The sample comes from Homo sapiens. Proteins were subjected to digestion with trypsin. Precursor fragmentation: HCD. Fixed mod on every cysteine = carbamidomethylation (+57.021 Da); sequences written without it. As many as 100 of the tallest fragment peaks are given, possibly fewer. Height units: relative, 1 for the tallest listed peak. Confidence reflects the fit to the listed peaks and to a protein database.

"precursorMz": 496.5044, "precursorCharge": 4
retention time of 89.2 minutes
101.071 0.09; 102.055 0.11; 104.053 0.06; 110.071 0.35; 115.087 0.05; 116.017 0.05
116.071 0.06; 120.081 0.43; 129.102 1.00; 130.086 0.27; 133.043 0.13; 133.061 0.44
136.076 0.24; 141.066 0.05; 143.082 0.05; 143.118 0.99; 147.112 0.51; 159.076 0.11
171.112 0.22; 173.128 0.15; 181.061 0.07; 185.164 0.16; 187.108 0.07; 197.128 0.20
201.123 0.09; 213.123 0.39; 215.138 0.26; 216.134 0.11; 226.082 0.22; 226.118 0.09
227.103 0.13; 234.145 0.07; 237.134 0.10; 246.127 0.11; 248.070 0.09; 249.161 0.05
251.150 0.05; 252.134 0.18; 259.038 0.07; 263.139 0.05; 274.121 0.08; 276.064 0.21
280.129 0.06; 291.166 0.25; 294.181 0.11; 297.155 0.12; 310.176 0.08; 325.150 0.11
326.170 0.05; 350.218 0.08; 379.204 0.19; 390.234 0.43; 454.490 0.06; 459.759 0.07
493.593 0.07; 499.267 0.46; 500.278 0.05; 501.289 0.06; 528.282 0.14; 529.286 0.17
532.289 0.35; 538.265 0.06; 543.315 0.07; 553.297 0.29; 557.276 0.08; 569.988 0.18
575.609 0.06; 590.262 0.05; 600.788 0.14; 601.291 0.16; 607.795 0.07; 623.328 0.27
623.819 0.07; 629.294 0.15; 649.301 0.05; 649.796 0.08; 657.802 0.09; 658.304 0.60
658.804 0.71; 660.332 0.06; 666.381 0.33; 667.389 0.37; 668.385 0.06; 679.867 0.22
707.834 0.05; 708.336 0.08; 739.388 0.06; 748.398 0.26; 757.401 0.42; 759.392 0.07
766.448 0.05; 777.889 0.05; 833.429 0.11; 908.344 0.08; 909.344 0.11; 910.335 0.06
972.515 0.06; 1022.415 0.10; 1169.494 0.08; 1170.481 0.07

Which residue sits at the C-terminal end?
K (lysine).

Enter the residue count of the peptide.
It contains 16 residues.

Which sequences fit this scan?
DCIVHLCISKPERPMK
ID confidence: near certain

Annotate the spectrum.
102.055 imm. E
104.053 imm. M
110.071 imm. H
129.102 y1-H2O
130.086 y1-NH3
133.043 imm. C(cam)
147.112 y1
248.070 a2
276.064 b2
350.218 internal IVH
379.204 y6++
499.267 y12+++
532.289 y13+++
543.315 y9++
569.988 y14+++
623.328 y10++
679.867 y11++
739.388 y6-H2O
748.398 y12++
757.401 y6

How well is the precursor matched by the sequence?
Against the calculated m/z of 496.5048, the error is -0.8 ppm.